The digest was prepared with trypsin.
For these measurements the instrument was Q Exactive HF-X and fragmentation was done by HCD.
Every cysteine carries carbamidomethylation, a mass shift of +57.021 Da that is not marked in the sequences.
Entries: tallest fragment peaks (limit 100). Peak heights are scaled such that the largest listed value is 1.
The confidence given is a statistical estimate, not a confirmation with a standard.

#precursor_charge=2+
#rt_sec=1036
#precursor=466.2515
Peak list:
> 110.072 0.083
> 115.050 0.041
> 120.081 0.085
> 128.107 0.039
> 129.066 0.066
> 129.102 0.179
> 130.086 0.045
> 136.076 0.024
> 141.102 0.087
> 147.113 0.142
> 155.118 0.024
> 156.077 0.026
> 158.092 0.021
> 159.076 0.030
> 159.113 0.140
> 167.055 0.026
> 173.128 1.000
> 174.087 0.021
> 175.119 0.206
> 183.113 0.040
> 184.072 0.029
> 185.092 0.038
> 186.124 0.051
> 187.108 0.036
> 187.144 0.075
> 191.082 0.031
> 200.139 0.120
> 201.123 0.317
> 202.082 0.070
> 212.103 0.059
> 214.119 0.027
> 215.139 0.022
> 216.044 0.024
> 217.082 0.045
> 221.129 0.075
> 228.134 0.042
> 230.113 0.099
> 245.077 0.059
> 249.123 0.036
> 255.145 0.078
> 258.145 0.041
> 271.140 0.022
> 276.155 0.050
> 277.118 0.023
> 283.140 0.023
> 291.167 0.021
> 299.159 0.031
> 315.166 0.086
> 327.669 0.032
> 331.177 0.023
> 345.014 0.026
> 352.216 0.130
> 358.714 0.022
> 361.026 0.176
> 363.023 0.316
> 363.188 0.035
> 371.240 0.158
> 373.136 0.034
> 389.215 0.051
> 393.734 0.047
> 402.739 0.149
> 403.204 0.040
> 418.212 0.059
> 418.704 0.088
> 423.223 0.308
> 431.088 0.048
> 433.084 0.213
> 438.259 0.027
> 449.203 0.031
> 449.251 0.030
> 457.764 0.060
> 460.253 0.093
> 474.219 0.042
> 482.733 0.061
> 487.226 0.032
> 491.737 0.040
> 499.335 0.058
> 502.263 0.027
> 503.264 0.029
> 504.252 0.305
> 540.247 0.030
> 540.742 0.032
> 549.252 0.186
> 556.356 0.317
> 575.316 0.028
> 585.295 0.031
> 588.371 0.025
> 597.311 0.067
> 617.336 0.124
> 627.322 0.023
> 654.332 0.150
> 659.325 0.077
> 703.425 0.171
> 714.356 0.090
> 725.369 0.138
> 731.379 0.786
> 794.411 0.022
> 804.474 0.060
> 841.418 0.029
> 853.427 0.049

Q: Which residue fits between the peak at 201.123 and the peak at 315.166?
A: Observed difference: 114.043. Matching residue: asparagine (N). Residue mass: 114.043.

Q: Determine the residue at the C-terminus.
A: R, that is, arginine.

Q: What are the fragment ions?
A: {"175.119": "y1+ +R", "403.204": "y3+ +NN", "504.252": "y4+ +T", "617.336": "y5+ +I", "731.379": "y6+ +N", "201.123": "b2+ +TV", "315.166": "b3+ +N", "158.092": "y1-NH3+", "487.226": "y4-NH3+", "714.356": "y6-NH3+", "183.113": "b2-H2O+", "173.128": "a2+"}

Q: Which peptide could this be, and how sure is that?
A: TVNITNNR, 0.98

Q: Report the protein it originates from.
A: Mucoidy inhibitor A (A0A0F7SQX2), residues 473 to 480.

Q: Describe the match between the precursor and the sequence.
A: Using the theoretical m/z of 466.2514, one obtains an error of +0.2 ppm.